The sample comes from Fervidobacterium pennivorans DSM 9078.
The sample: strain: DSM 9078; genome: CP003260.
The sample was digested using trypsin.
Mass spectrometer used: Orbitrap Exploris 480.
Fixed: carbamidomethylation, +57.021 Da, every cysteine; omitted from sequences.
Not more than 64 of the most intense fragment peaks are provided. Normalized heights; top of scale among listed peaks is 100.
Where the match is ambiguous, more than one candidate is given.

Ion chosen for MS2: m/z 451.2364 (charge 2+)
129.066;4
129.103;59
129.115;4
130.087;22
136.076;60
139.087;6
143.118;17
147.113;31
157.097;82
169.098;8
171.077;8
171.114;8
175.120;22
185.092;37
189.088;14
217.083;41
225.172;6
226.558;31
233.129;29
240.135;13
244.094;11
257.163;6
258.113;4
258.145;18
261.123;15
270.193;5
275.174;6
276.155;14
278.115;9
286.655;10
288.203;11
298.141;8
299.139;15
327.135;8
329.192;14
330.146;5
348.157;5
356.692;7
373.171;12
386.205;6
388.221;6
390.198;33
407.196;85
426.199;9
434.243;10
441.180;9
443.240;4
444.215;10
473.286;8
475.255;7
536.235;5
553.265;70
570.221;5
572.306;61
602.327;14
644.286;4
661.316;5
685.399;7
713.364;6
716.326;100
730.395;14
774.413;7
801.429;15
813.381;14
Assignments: 147.113 -> y1 +K; 275.174 -> y2 +Q; 475.255 -> y4 +AE; 572.306 -> y5 +P; 286.655 -> y5 2+; 685.399 -> y6 +I; 217.083 -> b2 +TD; 129.103 -> y1-H2O; 130.087 -> y1-NH3; 257.163 -> y2-H2O; 258.145 -> y2-NH3; 386.205 -> y3-H2O; 189.088 -> a2
Leading candidate: TDIPAEQK
Confidence in the match: 0.99
Modified residues: none
Elemental formula: C38H64N10O15
Calculated mass: 900.4553 Da
Precursor mass error: +3.3 ppm
Intensity explained: 24%
Source protein: PpiC domain-containing protein (Ferpe_1476, H9UDF2)
Residues: 373-380
Species: Fervidobacterium pennivorans
Observed mass: 900.458 Da